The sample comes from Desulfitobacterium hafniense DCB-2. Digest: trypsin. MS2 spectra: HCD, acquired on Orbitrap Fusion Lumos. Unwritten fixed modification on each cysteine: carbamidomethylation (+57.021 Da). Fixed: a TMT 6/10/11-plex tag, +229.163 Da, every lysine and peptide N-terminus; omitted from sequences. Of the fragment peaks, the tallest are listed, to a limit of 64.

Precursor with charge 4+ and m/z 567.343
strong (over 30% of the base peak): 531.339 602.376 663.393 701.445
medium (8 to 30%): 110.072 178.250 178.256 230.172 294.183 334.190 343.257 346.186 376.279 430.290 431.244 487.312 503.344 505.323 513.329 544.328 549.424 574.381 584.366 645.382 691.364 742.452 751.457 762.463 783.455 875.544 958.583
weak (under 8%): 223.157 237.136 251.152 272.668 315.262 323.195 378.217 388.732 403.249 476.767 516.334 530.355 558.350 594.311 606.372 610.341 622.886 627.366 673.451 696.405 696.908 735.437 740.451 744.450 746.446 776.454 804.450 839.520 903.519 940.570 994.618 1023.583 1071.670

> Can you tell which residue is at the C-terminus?
The residue is lysine (K).

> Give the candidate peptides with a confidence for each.
  LSTAVPPVHLM(+15.99)IVGTEK (99%)

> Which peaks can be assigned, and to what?
110.07 = immonium H, 223.16 = int(HL-CO), 230.17 = tag ion, 237.14 = int(VH), 251.15 = int(HL), 294.18 = int(VPP), 315.26 = a1, 323.20 = y4-H2O^2, 334.19 = int(PVH), 343.26 = b1, 376.28 = y1, 430.29 = b2, 431.24 = int(PPVH), 487.31 = y2-H2O, 503.34 = a3, 505.32 = y2, 513.33 = b3-H2O, 531.34 = b3, 544.33 = int(PPVHL), 574.38 = a4, 584.37 = b4-H2O, 594.31 = int(PVHLM(+15.99)), 602.38 = b4, 606.37 = y3, 622.89 = b10^2, 645.38 = y4-H2O, 663.39 = y4, 673.45 = a5, 691.36 = int(PPVHLM(+15.99)), 696.41 = b11^2, 696.91 = b11^2 M+1, 701.45 = b5, 744.45 = y5-H2O, 751.46 = y12-CH4SO^2, 762.46 = y5, 783.46 = y12^2, 875.54 = y6, 958.58 = y7-CH4SO, 994.62 = b8, 1071.67 = y8-CH4SO